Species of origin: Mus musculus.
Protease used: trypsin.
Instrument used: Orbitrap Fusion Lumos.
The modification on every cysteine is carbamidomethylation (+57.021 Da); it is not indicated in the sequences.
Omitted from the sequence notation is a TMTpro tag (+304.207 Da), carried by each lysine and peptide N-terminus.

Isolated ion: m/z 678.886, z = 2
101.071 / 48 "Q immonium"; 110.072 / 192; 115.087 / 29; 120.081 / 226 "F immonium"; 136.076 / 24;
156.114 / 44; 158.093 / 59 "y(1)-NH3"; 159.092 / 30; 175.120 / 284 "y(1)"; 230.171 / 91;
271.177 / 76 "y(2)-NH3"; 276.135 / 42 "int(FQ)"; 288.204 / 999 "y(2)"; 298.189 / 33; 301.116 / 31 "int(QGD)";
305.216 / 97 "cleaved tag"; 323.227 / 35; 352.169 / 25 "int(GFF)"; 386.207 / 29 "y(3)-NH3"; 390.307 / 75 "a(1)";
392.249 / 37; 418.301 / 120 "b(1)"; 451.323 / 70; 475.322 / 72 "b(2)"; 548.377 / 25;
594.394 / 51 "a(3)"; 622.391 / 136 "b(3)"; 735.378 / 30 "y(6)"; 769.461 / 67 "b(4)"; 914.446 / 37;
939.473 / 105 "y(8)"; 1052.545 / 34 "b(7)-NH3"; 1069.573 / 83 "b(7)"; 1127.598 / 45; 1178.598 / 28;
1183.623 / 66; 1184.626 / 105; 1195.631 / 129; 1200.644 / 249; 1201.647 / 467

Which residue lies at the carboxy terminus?
Arginine, written R.

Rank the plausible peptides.
IGFFQGDIR (almost certain)

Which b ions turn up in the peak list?
b1, b2, b3, b4 and b7.

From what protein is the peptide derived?
Long-chain-fatty-acid--CoA ligase 1 (Acsl1, P41216), residues 342 to 350 (not unique: other genes encoding it, 1).

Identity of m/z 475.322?
The peak at m/z 475.322 is assigned to b(2), which represents the first 2 residues (IG), charge 1+.

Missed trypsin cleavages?
None were missed.